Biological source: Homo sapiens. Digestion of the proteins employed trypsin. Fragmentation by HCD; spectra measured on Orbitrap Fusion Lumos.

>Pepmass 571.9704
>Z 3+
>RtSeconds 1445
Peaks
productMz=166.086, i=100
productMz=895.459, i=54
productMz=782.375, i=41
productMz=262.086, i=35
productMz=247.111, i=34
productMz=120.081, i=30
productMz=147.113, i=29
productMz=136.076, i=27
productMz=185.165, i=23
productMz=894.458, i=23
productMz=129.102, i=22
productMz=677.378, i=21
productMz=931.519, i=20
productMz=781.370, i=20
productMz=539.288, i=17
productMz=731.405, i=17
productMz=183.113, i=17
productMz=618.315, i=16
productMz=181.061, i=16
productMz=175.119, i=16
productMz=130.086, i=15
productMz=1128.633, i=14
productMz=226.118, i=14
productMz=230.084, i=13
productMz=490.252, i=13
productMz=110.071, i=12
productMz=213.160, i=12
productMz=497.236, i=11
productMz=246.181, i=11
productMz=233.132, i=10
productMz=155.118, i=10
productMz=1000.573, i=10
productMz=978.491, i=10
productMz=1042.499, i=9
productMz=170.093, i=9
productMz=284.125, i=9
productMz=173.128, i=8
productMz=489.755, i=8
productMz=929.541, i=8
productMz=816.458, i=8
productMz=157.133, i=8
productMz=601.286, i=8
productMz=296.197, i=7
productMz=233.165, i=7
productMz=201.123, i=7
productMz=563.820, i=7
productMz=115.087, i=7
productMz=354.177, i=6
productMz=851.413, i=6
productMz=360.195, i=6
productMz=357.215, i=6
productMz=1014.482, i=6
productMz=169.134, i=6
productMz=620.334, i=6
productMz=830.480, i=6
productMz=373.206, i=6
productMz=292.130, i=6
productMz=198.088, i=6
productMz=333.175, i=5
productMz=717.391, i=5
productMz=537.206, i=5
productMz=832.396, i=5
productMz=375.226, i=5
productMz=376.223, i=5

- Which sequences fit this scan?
  NM[Oxidation]VPQQALVIRN[Deamidated]GEK (confident, 98%)

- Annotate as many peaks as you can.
  147.113 -> y1, 333.175 -> y3, 717.391 -> y6, 816.458 -> y7, 929.541 -> y8, 1000.573 -> y9, 1128.633 -> y10, 677.378 -> y12++, 262.086 -> b2, 129.102 -> y1-H2O, 130.086 -> y1-NH3, 620.334 -> y11-NH3++, 198.088 -> b2-CH4SO

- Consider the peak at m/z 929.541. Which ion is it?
  Ion: y8. m/z: 929.541. Corresponds to the last 8 residues (LVIRNGEK), charge 1+.

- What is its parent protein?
  Sodium/potassium-transporting ATPase subunit alpha-1 (ATP1A1, P05023), residues 163 to 177.

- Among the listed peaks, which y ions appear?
  y1, y3, y6, y7, y8, y9, y10 and y12.